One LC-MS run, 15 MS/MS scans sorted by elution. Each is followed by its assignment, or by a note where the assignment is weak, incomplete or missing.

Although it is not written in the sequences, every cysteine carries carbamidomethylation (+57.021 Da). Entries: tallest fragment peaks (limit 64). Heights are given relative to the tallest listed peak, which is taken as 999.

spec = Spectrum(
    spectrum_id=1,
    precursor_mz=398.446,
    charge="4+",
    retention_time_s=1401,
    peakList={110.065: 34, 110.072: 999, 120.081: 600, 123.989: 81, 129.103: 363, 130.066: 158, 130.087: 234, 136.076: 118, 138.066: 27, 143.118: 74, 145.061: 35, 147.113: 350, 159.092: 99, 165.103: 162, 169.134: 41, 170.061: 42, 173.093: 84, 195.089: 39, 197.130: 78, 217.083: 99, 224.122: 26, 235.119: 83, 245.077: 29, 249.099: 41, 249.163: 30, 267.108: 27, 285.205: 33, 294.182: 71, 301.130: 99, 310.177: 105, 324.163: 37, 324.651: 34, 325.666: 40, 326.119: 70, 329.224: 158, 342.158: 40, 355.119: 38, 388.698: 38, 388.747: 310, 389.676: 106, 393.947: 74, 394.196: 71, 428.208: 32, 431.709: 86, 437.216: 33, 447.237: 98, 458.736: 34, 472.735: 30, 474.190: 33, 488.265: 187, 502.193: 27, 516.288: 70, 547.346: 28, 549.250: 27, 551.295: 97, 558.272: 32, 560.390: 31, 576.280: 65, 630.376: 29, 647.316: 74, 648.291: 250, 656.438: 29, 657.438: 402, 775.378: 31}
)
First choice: RKWEQ[Deamidated]SGAAEHYK
Probability correct: 95%
Modifications: deamidation on Q5; Explained intensity: 43%; Bonds covered: 9 of 12; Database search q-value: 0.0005
Identified fragments:
110.072 → immonium H
129.103 → y1-H2O
130.087 → y1-NH3
136.076 → immonium Y
147.113 → y1
159.092 → immonium W
224.122 → y3^2
285.205 → b2
310.177 → y2
324.163 → y5^2
393.947 → parent-H2O^4
394.196 → parent-NH3^4
428.208 → b7-H2O^2
431.709 → y8^2
437.216 → b7^2
447.237 → y3
472.735 → b8^2
558.272 → y4-H2O
576.280 → y4
647.316 → y5
775.378 → y7

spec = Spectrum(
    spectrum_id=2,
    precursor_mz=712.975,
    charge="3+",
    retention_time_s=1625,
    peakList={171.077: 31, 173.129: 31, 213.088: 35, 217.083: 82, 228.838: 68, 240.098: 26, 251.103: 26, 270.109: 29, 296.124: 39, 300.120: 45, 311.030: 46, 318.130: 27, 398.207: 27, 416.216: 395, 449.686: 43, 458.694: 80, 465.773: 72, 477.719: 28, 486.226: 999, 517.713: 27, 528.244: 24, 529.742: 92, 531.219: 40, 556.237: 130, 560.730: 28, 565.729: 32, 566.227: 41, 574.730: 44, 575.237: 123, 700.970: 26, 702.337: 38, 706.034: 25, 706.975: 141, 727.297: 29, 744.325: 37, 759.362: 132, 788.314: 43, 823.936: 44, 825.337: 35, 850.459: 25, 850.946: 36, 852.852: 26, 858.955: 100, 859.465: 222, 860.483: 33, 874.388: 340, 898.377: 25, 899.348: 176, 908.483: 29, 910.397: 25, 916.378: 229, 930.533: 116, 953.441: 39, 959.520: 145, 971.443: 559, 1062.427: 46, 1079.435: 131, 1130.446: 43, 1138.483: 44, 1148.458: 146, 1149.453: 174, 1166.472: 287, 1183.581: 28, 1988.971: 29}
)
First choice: QQSREDGDYSPN[Deamidated]GSAQPGDK
Probability correct: 90%
Modifications: deamidation on N12; Explained intensity: 74%; Bonds covered: 8 of 19; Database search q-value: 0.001
Identified fragments:
213.088 → int. PN[Deamidated]
240.098 → b2-NH3
251.103 → int. YS
270.109 → int. PN[Deamidated]G
300.120 → int. SPN[Deamidated]
398.207 → y4-H2O
416.216 → y4
449.686 → b8-H2O^2
458.694 → b8^2
477.719 → y10-NH3^2
486.226 → y10^2
529.742 → y11^2
531.219 → b9-H2O^2
556.237 → int. PN[Deamidated]GSAQ
574.730 → b10-H2O^2
702.337 → y7
706.975 → parent-H2O^3
727.297 → b6-NH3
744.325 → b6
759.362 → y8
788.314 → b15-H2O^2
852.852 → b16-NH3^2
874.388 → y9
898.377 → b8-H2O
899.348 → b8-NH3
916.378 → b8
953.441 → y10-H2O
971.443 → y10
1062.427 → b9-NH3
1079.435 → b9
1138.483 → a10
1148.458 → b10-H2O
1149.453 → b10-NH3
1166.472 → b10

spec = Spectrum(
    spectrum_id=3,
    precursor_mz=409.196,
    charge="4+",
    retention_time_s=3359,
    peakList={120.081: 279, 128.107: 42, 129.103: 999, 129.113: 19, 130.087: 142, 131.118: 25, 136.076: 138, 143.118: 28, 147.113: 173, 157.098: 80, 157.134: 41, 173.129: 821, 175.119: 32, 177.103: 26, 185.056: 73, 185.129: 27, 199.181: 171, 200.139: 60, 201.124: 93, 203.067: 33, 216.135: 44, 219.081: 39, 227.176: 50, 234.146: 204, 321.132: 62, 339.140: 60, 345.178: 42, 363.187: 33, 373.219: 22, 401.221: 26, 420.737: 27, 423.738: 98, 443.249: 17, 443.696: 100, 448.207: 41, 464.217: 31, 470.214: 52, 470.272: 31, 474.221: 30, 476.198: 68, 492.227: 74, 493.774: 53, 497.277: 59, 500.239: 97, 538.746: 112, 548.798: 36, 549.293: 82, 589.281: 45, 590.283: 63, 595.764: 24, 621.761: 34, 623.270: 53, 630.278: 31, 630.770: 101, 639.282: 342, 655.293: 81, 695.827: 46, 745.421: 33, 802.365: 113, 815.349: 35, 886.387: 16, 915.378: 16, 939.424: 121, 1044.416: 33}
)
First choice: GVSLSNHHFYEESK
Probability correct: 99%
Modifications: none; Explained intensity: 72%; Bonds covered: 12 of 13; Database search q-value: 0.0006
Identified fragments:
120.081 → immonium F
129.103 → a2
130.087 → y1-NH3
136.076 → immonium Y
147.113 → y1
157.098 → b2
173.129 → int. SL-CO
201.124 → int. SL
216.135 → a3
234.146 → y2
321.132 → int. SNH-H2O
339.140 → int. SNH
345.178 → y3-H2O
363.187 → y3
464.217 → y11^3
470.214 → y7^2
474.221 → y4-H2O
476.198 → int. SNHH
492.227 → y4
538.746 → y8^2
595.764 → y9^2
630.278 → y10-H2O^2
630.770 → y10-NH3^2
639.282 → y10^2
655.293 → y5
695.827 → y11^2
802.365 → y6
939.424 → y7

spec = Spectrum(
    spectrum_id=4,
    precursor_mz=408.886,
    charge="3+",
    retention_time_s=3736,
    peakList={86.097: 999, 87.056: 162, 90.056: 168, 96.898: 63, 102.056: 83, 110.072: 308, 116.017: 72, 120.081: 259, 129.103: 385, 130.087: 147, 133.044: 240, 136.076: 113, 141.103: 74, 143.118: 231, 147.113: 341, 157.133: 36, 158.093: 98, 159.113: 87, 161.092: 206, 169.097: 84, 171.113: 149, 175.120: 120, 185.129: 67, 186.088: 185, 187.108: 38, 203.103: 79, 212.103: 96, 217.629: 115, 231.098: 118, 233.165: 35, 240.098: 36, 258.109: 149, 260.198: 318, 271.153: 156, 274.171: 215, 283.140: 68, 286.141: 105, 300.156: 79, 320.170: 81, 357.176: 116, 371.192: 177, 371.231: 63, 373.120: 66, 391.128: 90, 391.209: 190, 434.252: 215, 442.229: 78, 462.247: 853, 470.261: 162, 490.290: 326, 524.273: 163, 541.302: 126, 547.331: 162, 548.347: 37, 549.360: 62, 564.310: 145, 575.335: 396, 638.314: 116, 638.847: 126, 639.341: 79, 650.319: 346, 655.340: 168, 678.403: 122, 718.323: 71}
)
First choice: YRAALCTELK
Probability correct: 99%
Modifications: only the fixed ones; Explained intensity: 49%; Bonds covered: 7 of 9; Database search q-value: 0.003
Identified fragments:
86.097 → immonium L/I
102.056 → immonium E
129.103 → y1-H2O
130.087 → y1-NH3
133.044 → immonium C(cam)
136.076 → immonium Y
147.113 → y1
260.198 → y2
320.170 → b2
371.231 → y3-H2O
373.120 → int. CTE-H2O
391.128 → int. CTE
391.209 → b3
434.252 → a4
462.247 → b4
490.290 → y4
575.335 → b5
650.319 → y5

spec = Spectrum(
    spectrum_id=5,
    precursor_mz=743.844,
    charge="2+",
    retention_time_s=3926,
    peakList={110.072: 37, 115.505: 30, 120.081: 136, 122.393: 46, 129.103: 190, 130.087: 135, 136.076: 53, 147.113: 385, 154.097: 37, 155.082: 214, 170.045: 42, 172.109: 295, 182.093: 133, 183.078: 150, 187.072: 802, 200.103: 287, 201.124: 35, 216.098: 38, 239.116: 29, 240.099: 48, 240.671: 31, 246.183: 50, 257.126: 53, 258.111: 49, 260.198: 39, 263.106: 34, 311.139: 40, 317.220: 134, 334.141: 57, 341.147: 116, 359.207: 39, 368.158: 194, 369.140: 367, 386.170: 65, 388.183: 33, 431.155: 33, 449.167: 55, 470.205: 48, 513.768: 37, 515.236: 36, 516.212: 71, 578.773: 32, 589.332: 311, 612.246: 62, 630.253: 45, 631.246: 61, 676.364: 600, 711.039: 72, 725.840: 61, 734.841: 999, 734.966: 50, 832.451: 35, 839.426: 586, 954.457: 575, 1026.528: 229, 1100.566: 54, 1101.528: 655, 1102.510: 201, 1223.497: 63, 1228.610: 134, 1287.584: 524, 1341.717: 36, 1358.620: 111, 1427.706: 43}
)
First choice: QAGEFDYSGSQAVK
Probability correct: 99%
Modifications: none; Explained intensity: 81%; Bonds covered: 11 of 13; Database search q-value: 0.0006
Identified fragments:
120.081 → immonium F
129.103 → y1-H2O
130.087 → y1-NH3
136.076 → immonium Y
147.113 → y1
172.109 → a2
182.093 → b2-H2O
183.078 → b2-NH3
187.072 → int. GE
200.103 → b2
216.098 → int. SQ
239.116 → b3-H2O
240.099 → b3-NH3
246.183 → y2
257.126 → b3
258.111 → int. AGE
263.106 → int. FD
317.220 → y3
334.141 → int. GEF
368.158 → b4-H2O
369.140 → b4-NH3
386.170 → b4
449.167 → int. GEFD
516.212 → b5-NH3
589.332 → y6
630.253 → b6-H2O
631.246 → b6-NH3
676.364 → y7
734.841 → parent-H2O^2
839.426 → y8
954.457 → y9
1101.528 → y10
1223.497 → b12-H2O
1287.584 → y12
1358.620 → y13

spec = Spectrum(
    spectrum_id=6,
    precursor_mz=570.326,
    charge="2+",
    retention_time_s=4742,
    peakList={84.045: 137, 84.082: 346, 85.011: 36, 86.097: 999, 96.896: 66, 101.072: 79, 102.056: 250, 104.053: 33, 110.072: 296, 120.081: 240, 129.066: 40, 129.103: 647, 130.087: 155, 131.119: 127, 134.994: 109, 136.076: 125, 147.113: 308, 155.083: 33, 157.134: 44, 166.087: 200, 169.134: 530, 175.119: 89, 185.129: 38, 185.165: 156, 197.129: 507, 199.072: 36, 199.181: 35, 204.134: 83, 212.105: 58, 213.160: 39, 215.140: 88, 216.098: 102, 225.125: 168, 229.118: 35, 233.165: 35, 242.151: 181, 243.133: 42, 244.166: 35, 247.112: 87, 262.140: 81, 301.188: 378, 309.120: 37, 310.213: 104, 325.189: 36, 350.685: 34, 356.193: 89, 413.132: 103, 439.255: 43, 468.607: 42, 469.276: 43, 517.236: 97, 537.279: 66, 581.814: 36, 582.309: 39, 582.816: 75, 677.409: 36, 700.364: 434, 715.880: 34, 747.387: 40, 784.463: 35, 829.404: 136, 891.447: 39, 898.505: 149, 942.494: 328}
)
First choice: LQNLQ[Deamidated]LQPGK
Probability correct: 60%
Other contenders: LQNLQLQ[Deamidated]PGK (40%)
The site of the modification is ambiguous.
Identified fragments, taking the likeliest candidate:
84.045 → immonium Q-NH3
84.082 → immonium K-NH3
86.097 → immonium L/I
101.072 → immonium Q
129.103 → y1-H2O
130.087 → y1-NH3
147.113 → y1
204.134 → y2
225.125 → b2-NH3
242.151 → b2
301.188 → y3
356.193 → b3
469.276 → b4
784.463 → y7
898.505 → y8

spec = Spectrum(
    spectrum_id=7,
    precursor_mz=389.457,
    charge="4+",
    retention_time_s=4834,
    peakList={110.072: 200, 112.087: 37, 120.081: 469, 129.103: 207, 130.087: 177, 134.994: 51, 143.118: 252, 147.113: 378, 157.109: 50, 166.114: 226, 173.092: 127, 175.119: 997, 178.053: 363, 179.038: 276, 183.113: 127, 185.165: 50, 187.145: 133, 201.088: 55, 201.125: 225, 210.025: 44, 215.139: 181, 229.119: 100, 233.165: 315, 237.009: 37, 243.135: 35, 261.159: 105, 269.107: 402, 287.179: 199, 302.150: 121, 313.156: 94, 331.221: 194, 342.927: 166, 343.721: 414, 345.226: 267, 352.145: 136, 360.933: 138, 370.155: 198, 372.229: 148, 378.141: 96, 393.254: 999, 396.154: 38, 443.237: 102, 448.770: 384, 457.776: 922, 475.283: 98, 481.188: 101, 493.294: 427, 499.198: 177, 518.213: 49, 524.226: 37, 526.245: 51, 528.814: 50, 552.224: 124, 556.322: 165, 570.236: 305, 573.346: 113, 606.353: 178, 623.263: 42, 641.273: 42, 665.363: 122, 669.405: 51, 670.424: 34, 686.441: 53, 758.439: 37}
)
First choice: MHTEAAEVLLERR
Probability correct: 99%
Modifications: none; Explained intensity: 62%; Bonds covered: 10 of 12; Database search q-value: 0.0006
Identified fragments:
110.072 → immonium H
112.087 → immonium R-NH3
157.109 → y1-H2O
166.114 → y2^2
173.092 → int. EA-CO
175.119 → y1
201.088 → int. EA
201.125 → int. EV-CO
215.139 → int. LE-CO
229.119 → int. EV
243.135 → int. LE
269.107 → b2
287.179 → y4^2
331.221 → y2
343.721 → y5^2
352.145 → b3-H2O
370.155 → b3
393.254 → y6^2
443.237 → y3-NH3
448.770 → y7-H2O^2
457.776 → y7^2
481.188 → b4-H2O
493.294 → y8^2
499.198 → b4
528.814 → y9^2
552.224 → b5-H2O
556.322 → y4-NH3
570.236 → b5
573.346 → y4
623.263 → b6-H2O
641.273 → b6
669.405 → y5-NH3

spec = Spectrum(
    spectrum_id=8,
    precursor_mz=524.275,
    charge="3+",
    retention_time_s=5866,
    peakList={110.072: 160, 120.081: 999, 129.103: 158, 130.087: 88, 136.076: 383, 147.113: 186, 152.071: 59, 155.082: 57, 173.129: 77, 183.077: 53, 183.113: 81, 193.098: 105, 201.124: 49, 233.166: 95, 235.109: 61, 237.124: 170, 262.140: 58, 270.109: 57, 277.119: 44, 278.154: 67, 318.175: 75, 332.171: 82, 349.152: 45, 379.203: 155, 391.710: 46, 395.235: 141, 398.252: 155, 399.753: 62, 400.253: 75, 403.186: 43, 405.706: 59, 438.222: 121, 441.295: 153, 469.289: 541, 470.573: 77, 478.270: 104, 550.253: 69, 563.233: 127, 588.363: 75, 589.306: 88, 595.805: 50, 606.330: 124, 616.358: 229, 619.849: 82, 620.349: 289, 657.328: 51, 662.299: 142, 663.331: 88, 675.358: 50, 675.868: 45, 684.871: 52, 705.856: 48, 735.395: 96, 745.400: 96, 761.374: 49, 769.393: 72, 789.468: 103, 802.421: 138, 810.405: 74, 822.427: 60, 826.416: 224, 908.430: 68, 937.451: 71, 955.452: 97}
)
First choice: RLQAFQ[Deamidated]GYQVTMK
Probability correct: 99%
Modifications: deamidation on Q6; Explained intensity: 58%; Bonds covered: 10 of 12; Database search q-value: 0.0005
Identified fragments:
120.081 → immonium F
129.103 → y1-H2O
130.087 → y1-NH3
136.076 → immonium Y
147.113 → y1
173.129 → int. VT-CO
183.113 → int. VT-H2O
201.124 → int. VT
277.119 → int. FQ[Deamidated]
278.154 → y2
349.152 → int. GYQ
379.203 → y3
398.252 → b3
441.295 → a4
469.289 → b4
478.270 → y4
588.363 → a5
589.306 → y5-NH3
606.330 → y5
616.358 → b5
745.400 → b6
769.393 → y6
802.421 → b7
826.416 → y7
937.451 → y8-H2O
955.452 → y8

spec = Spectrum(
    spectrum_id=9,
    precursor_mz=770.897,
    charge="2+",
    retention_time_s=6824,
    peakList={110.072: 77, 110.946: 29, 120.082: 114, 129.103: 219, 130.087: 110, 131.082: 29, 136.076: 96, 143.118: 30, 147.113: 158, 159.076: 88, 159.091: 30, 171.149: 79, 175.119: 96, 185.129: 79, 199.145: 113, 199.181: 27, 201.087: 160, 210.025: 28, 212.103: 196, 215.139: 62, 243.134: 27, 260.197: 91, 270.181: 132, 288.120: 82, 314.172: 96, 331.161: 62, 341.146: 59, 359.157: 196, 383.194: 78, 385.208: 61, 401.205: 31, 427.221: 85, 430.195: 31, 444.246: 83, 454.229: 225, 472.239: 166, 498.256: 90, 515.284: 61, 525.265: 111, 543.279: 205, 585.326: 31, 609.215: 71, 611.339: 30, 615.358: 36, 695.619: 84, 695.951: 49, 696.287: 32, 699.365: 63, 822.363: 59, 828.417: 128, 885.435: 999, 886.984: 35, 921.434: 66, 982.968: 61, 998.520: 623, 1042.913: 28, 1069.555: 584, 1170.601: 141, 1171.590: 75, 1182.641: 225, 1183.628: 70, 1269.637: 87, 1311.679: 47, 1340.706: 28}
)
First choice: ASAELALGENN[Ammonia-loss]EVLK
Probability correct: 45%
Other contenders: ASAELALGEN[Ammonia-loss]NEVLK (25%); another sequence or form (30%)
The site of the modification is ambiguous.
Identified fragments, taking the likeliest candidate:
129.103 → y1-H2O
130.087 → y1-NH3
131.082 → a2
147.113 → y1
159.076 → b2
185.129 → int. LA
201.087 → int. AE
212.103 → b3-H2O
215.139 → int. EL-CO
243.134 → int. EL
260.197 → y2
288.120 → int. SAE
314.172 → int. AEL
331.161 → a4
341.146 → b4-H2O
359.157 → b4
385.208 → int. AELA
401.205 → int. SAEL
444.246 → a5
454.229 → b5-H2O
472.239 → b5
515.284 → a6
525.265 → b6-H2O
543.279 → b6
585.326 → y5
699.365 → y6
828.417 → y7
885.435 → y8
998.520 → y9
1069.555 → y10
1182.641 → y11
1311.679 → y12

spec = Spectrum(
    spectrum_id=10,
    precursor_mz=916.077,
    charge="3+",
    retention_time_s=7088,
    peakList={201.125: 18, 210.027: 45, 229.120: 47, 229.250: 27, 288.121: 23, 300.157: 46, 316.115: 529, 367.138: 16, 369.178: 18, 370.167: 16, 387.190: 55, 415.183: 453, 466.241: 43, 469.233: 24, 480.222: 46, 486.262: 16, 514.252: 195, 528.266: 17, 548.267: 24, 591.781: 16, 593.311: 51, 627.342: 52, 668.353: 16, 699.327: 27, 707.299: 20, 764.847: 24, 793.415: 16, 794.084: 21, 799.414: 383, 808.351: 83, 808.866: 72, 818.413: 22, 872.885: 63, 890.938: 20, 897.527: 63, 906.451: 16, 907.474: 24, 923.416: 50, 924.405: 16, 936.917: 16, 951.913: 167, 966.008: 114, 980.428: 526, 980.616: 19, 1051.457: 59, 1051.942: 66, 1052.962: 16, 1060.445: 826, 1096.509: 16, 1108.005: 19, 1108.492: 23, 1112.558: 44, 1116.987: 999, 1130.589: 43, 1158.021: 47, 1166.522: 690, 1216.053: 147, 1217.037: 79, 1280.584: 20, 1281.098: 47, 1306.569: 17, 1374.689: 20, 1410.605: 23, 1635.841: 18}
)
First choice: no confident match

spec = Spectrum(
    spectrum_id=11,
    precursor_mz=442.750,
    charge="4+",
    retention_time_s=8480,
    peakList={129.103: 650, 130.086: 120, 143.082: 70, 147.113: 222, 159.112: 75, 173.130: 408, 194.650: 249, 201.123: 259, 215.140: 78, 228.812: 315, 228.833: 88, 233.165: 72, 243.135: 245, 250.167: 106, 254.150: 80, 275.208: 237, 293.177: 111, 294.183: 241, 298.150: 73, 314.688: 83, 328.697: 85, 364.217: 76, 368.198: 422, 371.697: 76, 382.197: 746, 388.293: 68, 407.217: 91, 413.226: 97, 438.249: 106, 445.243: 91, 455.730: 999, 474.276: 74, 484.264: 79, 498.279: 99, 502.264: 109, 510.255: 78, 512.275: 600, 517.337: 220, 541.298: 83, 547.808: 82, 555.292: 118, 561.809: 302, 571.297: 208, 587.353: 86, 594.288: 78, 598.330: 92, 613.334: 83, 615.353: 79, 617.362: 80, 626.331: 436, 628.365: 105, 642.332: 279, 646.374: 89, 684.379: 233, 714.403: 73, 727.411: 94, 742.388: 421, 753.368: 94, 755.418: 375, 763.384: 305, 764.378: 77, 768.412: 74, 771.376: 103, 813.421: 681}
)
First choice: [Formyl]-IQREAHFLVEELKK
Probability correct: 80%
Other contenders: another sequence or form (20%)
Identified fragments:
129.103 → y1-H2O
130.086 → y1-NH3
147.113 → y1
194.650 → y3^2
215.140 → int. EL-CO
243.135 → int. EL
250.167 → y4-H2O^2
275.208 → y2
314.688 → y5-H2O^2
364.217 → y6-H2O^2
382.197 → b6^2
388.293 → y3
438.249 → parent-H2O^4
455.730 → b7^2
512.275 → b8^2
517.337 → y4
541.298 → b13^3
555.292 → b4
561.809 → b9^2
598.330 → a5
626.331 → b5
628.365 → y5-H2O
646.374 → y5
763.384 → b6

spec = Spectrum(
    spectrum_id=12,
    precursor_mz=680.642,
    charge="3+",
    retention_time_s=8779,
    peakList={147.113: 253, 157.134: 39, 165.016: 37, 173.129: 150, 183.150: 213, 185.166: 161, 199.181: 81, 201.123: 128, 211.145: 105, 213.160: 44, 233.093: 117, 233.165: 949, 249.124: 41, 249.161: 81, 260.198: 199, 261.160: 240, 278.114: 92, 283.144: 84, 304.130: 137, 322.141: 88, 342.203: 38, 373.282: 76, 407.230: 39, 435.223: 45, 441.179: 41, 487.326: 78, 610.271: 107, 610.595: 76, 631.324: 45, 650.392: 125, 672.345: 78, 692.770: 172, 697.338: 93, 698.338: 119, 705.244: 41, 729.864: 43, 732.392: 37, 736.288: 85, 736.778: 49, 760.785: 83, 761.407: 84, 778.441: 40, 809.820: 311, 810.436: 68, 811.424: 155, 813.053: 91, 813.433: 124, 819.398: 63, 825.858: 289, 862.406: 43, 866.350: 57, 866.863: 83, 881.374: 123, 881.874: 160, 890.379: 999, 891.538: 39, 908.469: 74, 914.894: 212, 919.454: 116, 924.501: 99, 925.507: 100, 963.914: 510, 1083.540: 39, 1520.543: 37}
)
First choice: LFECDRDQM[Dioxidation]YYNLLK
Probability correct: 80%
Other contenders: another sequence or form (20%)
Identified fragments:
147.113 → y1
233.165 → a2
260.198 → y2
261.160 → b2
278.114 → int. YN
373.282 → y3
407.230 → y6^2
441.179 → int. YYN
487.326 → y4
650.392 → y5
825.858 → y12^2
881.374 → y13-H2O^2
881.874 → b13-H2O^2
890.379 → y13^2
963.914 → y14^2

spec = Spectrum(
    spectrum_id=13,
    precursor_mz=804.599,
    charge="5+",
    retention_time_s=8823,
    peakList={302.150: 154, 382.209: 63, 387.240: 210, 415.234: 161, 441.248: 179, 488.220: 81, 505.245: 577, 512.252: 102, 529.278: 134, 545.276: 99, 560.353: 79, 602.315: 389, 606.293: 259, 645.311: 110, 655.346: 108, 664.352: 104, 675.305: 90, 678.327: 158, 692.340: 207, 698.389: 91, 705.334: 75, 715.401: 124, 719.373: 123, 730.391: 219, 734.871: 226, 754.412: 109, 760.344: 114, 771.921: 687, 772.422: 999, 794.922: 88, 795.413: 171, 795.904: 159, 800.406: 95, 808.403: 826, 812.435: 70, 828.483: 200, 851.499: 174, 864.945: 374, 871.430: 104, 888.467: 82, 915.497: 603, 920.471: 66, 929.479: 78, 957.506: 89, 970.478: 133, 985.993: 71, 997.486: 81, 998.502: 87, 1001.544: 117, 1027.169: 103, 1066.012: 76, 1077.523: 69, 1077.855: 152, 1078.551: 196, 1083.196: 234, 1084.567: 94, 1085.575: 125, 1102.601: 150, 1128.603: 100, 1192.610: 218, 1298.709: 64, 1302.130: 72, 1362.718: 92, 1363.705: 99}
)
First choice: LSAAATSAVPAPNHQPEVFCNQIFINNEWHDAVSRK
Probability correct: 90%
Modifications: only the fixed ones; Explained intensity: 36%; Bonds covered: 12 of 35; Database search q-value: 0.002
Identified fragments:
560.353 → y5
602.315 → b7
645.311 → int. PAPNHQ
655.346 → b8-H2O
678.327 → y11^2
734.871 → y12^2
754.412 → b9-H2O
772.422 → b9
795.413 → y7-NH3
808.403 → y13^2
812.435 → y7
864.945 → y14^2
985.993 → y16^2
1027.169 → y25^3
1066.012 → y17^2
1083.196 → y27^3
1302.130 → y21^2

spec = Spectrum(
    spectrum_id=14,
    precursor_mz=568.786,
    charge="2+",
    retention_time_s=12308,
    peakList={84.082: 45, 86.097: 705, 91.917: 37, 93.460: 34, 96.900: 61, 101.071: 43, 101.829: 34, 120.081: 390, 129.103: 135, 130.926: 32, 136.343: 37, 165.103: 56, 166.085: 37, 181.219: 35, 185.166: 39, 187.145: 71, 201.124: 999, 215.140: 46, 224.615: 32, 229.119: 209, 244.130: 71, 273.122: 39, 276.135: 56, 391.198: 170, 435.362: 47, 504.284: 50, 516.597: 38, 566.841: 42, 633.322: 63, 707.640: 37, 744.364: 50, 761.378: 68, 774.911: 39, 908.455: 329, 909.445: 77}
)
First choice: DIFQEIFD[Dehydrated]K
Probability correct: 90%
Modifications: dehydration on D8; Explained intensity: 80%; Bonds covered: 6 of 8; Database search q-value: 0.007
Identified fragments:
84.082 → immonium K-NH3
86.097 → immonium L/I
101.071 → immonium Q
120.081 → immonium F
129.103 → y1-H2O
201.124 → a2
229.119 → b2
244.130 → y2
276.135 → int. FQ
391.198 → y3
504.284 → y4
633.322 → y5
744.364 → y6-NH3
761.378 → y6
908.455 → y7

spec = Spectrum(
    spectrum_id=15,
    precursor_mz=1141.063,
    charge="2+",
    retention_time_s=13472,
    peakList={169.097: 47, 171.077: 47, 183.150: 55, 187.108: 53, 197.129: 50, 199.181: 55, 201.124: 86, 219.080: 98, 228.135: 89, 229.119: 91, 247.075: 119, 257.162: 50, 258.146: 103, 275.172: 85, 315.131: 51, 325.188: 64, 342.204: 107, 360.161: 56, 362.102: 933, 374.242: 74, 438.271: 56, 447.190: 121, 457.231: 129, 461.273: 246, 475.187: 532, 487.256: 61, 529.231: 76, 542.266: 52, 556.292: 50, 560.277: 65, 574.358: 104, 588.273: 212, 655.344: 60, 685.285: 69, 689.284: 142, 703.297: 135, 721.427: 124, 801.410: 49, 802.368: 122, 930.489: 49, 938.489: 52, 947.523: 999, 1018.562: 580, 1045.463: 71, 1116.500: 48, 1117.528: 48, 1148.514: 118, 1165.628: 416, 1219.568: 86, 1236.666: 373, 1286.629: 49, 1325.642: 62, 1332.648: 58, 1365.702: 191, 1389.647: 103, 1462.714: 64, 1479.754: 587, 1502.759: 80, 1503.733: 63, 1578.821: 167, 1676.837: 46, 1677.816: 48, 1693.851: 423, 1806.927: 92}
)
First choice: DMDLIDVNEAFAPQ[Deamidated]FLSVQK
Probability correct: 95%
Modifications: deamidation on Q14; Explained intensity: 84%; Bonds covered: 16 of 19; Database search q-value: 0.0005
Identified fragments:
169.097 → int. AP
187.108 → int. SV
201.124 → int. LS
219.080 → a2
228.135 → int. VQ
229.119 → int. DL
247.075 → b2
257.162 → y2-H2O
258.146 → y2-NH3
275.172 → y2
315.131 → int. NEA
342.204 → int. DLI
360.161 → int. MDL
362.102 → b3
374.242 → y3
447.190 → a4
457.231 → int. DLID
461.273 → y4
475.187 → b4
487.256 → int. PQ[Deamidated]FL
560.277 → a5
574.358 → y5
588.273 → b5
685.285 → b6-H2O
703.297 → b6
721.427 → y6
802.368 → b7
930.489 → y8-NH3
947.523 → y8
1018.562 → y9
1045.463 → b9
1116.500 → b10
1165.628 → y10
1236.666 → y11
1365.702 → y12
1462.714 → y13-NH3
1479.754 → y13
1578.821 → y14
1693.851 → y15
1806.927 → y16

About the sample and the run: Sampled organism(s): Mus musculus. Proteins extracted in 4% SDS, acetone precipitated, reduced/alkylated, LysC/trypsin digested, SDB-RPS StageTip desalted; Easy nLC 1000 with 50 cm C18 column, 240 min gradient, Q Exactive Plus DDA top10 HCD; MaxQuant LFQ. The sample: material: primary hepatocytes; genotype: liver-specific Cluh knockout. Digestion was done with trypsin. Fragmentation used: HCD.